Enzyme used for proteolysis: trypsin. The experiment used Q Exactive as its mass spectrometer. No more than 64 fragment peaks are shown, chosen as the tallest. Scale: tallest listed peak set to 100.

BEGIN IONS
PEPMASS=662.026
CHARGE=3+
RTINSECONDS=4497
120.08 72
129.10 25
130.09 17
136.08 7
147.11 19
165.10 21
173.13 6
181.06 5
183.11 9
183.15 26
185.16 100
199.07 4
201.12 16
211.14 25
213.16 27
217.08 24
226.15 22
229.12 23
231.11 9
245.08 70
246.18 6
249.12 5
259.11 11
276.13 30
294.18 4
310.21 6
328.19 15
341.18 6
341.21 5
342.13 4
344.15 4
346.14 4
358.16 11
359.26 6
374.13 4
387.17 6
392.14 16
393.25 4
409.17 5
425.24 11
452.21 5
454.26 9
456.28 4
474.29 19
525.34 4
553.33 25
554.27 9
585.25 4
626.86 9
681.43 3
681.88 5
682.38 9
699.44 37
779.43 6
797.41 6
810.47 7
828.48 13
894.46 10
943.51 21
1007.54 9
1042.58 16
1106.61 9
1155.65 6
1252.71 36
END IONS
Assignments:
| m/z | ion |
|---|---|
| 147.11 | y1 +K |
| 246.18 | y2 +V |
| 359.26 | y3 +L |
| 474.29 | y4 +N[Deamidated] |
| 699.44 | y6 +PK |
| 828.48 | y7 +E |
| 943.51 | y8 +D |
| 1042.58 | y9 +V |
| 1155.65 | y10 +L |
| 1252.71 | y11 +P |
| 626.86 | y11++ |
| 213.16 | b2 +VL |
| 328.19 | b3 +D |
| 129.10 | y1-H2O |
| 130.09 | y1-NH3 |
| 456.28 | y4-H2O |
| 810.47 | y7-H2O |
| 681.88 | y12-H2O++ |
| 682.38 | y12-NH3++ |
| 185.16 | a2 |
| 183.15 | int. PL-CO |
| 201.12 | int. LD-CO |
| 211.14 | int. PL |
| 217.08 | int. DE-CO |
| 226.15 | int. PK |
| 229.12 | int. LD |
| 245.08 | int. DE |
| 276.13 | int. FQ |
| 310.21 | int. PLV |
| 341.18 | int. PKN[Deamidated] |
| 342.13 | int. DEP |
| 344.15 | int. VDE |
| 358.16 | int. LDE |
| 374.13 | int. DEF-H2O |
| 392.14 | int. DEF |
| 425.24 | int. PLVD |
| 454.26 | int. PKN[Deamidated]L |
| 553.33 | int. PKN[Deamidated]LV |
| 120.08 | Imm-F |
Best candidate: VLDEFQPLVDEPKN[Deamidated]LVK - 99%
Chemical formula: C91H146N20O29
Theoretical neutral mass: 1983.0565 Da
Explained intensity: 83%
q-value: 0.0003
Observed mass: 1983.056 Da
Order not shown by the fragments: V1-L2, E4-Q6, P12-K13